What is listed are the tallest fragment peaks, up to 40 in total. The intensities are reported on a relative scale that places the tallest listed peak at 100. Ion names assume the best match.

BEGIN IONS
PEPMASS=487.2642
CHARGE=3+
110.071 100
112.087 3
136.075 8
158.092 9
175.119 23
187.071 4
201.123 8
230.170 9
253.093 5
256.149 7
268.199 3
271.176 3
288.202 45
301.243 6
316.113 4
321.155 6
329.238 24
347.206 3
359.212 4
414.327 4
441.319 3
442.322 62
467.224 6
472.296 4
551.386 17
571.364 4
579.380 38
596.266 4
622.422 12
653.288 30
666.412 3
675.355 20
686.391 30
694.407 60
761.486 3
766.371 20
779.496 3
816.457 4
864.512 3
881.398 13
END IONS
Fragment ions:
110.071: Imm-H
442.322: b2+
694.407: b4+
579.380: b3+
653.288: y5+
329.238: b1+
175.119: y1+
766.371: y6+
551.386: a3+
881.398: y7+
158.092: y1-NH3+
230.170: whole tag
136.075: Imm-Y
467.224: y3+
301.243: a1+
321.155: y2-NH3+
253.093: internal-HD
187.071: internal-GE
316.113: internal-GEE
414.327: a2+
596.266: y4+
864.512: b6+
666.412: a4+
112.087: Imm-R-NH3
Possible sequences:
1) (tmt)-VLHDLGEEYR, probability 99%
PTMs: a TMT 6/10/11-plex tag on the N-terminus
Elemental formula: C62[13C]4H103N16[15N]O20
Theoretical neutral mass: 1458.7670 Da
Share of listed intensity explained: 75%
Backbone bonds with an ion: 8 of 9
Taxon: Nematostella vectensis
Observed mass: 1458.771 Da

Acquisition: The biological material was derived from Nematostella vectensis. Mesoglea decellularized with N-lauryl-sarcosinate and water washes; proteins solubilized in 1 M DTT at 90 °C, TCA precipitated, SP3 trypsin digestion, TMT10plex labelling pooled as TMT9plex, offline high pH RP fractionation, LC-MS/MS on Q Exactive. Digestion of the proteins employed trypsin. Data were collected on Q Exactive.